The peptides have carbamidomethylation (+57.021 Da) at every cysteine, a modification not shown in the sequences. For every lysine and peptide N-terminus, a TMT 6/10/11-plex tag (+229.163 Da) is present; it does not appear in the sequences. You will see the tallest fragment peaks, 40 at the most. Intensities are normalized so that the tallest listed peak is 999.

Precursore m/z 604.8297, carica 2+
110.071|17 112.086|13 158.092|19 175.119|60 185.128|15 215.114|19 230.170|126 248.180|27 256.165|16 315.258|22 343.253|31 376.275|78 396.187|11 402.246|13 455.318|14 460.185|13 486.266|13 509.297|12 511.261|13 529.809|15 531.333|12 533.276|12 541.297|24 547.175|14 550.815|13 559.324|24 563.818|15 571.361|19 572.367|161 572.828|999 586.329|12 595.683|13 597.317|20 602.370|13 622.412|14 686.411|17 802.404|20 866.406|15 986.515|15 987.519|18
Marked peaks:
  175.119 y1
  402.246 y4
  866.406 y8
  343.253 b1
  559.324 b3
  158.092 y1-NH3
  215.114 y2-NH3
  486.266 y5-NH3
  586.329 y6-CH4SO
  802.404 y8-CH4SO
  315.258 a1
  531.333 a3
  572.828 parent-CH4SO++
  112.086 Imm-R-NH3
  230.170 tag ion
Best match: ISEM(ox)TGIGR (0.90)
Mods: oxidation on M4 | Chemical formula: C47[13C]4H90N13[15N]O17S | Theoretical neutral mass: 1207.6434 Da | Explained intensity: 70% | Backbone bonds with an ion: 4 of 8 | Source protein: Monovalent cation/H+ antiporter subunit D family protein (DQK91_07870, A0A6P1ZK62) | Position in protein: 367-375 | Organism: Oceanidesulfovibrio marinus | Neutral mass: 1207.645 Da | Residues whose order the peaks leave open: S2-E3, M4-T5, G6-G8

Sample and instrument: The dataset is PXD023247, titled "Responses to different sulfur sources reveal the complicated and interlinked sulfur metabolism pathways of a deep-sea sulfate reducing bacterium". Source organism: Oceanidesulfovibrio marinus. Sample conditions: run type: fraction series; strain: CS1; material: cells. The digestion used trypsin. Instrument used: Q Exactive Plus. Fragmentation used: HCD.